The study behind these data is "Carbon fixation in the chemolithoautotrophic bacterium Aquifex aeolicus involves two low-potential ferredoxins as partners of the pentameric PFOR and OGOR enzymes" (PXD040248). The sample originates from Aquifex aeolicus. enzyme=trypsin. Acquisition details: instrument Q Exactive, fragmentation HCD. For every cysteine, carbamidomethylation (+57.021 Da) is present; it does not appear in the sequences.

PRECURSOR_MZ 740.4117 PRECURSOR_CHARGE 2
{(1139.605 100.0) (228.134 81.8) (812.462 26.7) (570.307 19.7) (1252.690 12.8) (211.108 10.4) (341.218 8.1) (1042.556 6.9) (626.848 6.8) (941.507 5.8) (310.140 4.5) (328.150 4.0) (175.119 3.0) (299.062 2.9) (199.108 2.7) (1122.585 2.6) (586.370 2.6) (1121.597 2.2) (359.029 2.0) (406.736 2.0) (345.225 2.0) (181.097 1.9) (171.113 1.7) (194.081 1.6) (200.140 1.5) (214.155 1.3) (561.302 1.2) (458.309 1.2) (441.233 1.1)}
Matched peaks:
- y1 +R, 175.119
- y3 +GI, 345.225
- y4 +I, 458.309
- y5 +Q, 586.370
- y7 +PE, 812.462
- y7 2+, 406.736
- y8 +E, 941.507
- y9 +T, 1042.556
- y10 +P, 1139.605
- y10 2+, 570.307
- y11 +I, 1252.690
- y11 2+, 626.848
- b2 +VQ, 228.134
- b3 +I, 341.218
- y10-H2O, 1121.597
- y10-NH3, 1122.585
- y10-H2O 2+, 561.302
- b2-NH3, 211.108
- a2, 200.140
- internal-IG, 171.113
- internal-PT-H2O, 181.097
- internal-PT, 199.108
- internal-PTE-H2O, 310.140
- internal-PTE, 328.150
- internal-IPTE, 441.233
Proposed sequence: VQIPTEPEQIGIR [0.99]
Elemental formula: C65H110N18O21
Intensity explained: 98%
Backbone bonds with an ion: 9 of 12
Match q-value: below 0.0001
Measured neutral mass: 1478.809 Da
Order not shown by the fragments: V1-Q2, P7-E8, G11-I12